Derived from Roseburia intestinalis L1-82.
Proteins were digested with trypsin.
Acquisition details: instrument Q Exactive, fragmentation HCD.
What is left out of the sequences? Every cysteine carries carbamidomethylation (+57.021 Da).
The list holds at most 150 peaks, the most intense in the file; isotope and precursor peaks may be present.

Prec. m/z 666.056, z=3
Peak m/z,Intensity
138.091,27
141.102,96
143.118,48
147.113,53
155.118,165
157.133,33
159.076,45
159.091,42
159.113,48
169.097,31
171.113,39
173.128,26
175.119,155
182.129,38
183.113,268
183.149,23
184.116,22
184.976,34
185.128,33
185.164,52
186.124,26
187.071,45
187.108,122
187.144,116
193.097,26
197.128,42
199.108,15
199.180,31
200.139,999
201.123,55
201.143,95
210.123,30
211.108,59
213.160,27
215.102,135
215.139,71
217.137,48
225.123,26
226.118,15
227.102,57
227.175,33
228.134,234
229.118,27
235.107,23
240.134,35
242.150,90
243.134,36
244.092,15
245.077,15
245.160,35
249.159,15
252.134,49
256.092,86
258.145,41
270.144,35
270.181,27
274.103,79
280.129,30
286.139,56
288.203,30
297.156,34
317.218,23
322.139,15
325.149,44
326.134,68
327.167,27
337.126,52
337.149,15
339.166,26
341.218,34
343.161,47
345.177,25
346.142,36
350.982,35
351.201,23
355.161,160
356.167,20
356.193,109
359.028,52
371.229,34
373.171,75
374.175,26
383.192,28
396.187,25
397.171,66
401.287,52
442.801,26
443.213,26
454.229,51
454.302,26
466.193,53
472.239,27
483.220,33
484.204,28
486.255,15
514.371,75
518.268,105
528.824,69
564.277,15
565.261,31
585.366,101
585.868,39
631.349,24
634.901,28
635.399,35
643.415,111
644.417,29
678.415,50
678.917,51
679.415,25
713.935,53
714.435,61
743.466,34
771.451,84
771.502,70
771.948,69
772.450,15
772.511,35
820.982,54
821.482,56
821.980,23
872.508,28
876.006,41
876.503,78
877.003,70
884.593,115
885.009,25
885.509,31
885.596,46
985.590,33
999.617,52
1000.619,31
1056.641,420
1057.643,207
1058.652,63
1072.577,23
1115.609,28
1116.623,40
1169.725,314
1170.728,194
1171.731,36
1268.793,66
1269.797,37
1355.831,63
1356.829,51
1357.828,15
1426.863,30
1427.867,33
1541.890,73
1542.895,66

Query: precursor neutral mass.
Applying (m/z − 1.00728) × 3 yields 1995.146 Da.

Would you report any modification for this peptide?
Modifications to report: none.

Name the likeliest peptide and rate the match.
NIQVDASVIGDLKEILIR (0.99)

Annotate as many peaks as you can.
200.139 a2, 1056.641 y9, 1169.725 y10, 228.134 b2, 1057.643 y9 13C, 1170.728 y10 13C, 175.119 y1, 215.102 internal VD, 187.108 internal SV, 884.593 y7, 643.415 y5, 356.193 b3, 585.366 y10^2+, 201.143 a2 13C, 242.150 internal IQ, 256.092 internal DAS-18, 771.451 y14^2+, 274.103 internal DAS, 876.503 y16-17^2+, 514.371 y4, 373.171 internal VDAS, 1541.890 y14, 215.139 internal EI-28, 877.003 y16-17^2+ 13C, 771.502 y6, 528.824 y9^2+, 771.948 y14^2+ 13C, 1268.793 y11, 1542.895 y14 13C, 1355.831 y12, 1058.652 y9 13C2, 714.435 y13^2+ 13C, 211.108 b2-17, 286.139 internal VDA, 821.482 y15^2+ 13C, 201.123 internal DL-28, 820.982 y15^2+, 713.935 y13^2+, 185.164 internal VI-28, 999.617 y8, 401.287 y3, 678.917 y12^2+ 13C, 1356.829 y12 13C, 678.415 y12^2+, 143.118 internal IG-28, 159.113 internal SV-28, 343.161 internal QVD, 885.596 y7 13C, 187.071 internal DA, 159.076 internal AS, 258.145 internal KE, 876.006 y16-18^2+, 171.113 internal IG, 585.868 y10^2+ 13C, 1269.797 y11 13C, 243.134 internal EI, 1171.731 y10 13C2, 240.134 internal KE-18, 635.399 y11^2+ 13C, 772.511 y6 13C, 341.218 internal IQV, 371.229 internal LKE, 227.175 internal IL, 1427.867 y13 13C, 1000.619 y8 13C, 169.097 internal SV-18, 199.180 internal IL-28, 885.509 y16^2+ 13C, 210.123 b2-18, 288.203 y2, 1426.863 y13, 644.417 y5 13C, 634.901 y11^2+, 270.181 internal VIG, 229.118 internal DL, 213.160 internal VI, 442.801 y7^2+, 339.166 b3-17, 374.175 internal VDAS 13C, 225.123 internal EI-18, 679.415 y12^2+ 13C2, 885.009 y16^2+, 821.980 y15^2+ 13C2, 486.255 internal DLKE, 1357.828 y12 13C2, 772.450 y14^2+ 13C2

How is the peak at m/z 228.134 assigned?
Identity of m/z 228.134: b2 - the first 2 residues (NI), charge 1+.